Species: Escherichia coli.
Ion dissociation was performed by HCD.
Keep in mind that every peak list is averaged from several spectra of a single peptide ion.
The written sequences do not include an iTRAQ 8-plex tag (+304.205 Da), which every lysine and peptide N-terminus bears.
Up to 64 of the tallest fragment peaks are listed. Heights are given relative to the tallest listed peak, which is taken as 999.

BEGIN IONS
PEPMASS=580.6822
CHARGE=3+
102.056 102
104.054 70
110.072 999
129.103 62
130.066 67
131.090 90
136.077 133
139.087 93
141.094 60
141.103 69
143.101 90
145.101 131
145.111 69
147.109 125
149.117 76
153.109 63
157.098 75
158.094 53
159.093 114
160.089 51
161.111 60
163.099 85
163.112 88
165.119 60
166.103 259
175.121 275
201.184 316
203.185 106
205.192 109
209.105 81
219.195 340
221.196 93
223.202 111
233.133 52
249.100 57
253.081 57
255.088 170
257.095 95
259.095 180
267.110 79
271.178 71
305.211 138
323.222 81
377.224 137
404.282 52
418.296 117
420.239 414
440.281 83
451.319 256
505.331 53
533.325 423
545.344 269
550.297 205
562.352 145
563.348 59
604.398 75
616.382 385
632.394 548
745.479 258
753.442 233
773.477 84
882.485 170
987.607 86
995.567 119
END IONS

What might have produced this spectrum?
DLVILEHAGTVIR (confident)

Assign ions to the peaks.
102.06 [immonium E] | 110.07 [immonium H] | 158.09 [y1-NH3] | 175.12 [y1] | 209.11 [internal-HA] | 249.10 [internal-EH-H2O] | 267.11 [internal-EH] | 271.18 [y2-NH3] | 305.21 [whole tag] | 377.22 [y7++] | 420.24 [b1] | 505.33 [a2] | 533.33 [b2] | 545.34 [y5] | 604.40 [a3] | 616.38 [y6] | 632.39 [b3] | 745.48 [b4] | 753.44 [y7] | 882.49 [y8] | 987.61 [b6] | 995.57 [y9]

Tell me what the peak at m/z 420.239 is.
At m/z 420.239 the ion is b1, which denotes the first residue (D), charge 1+.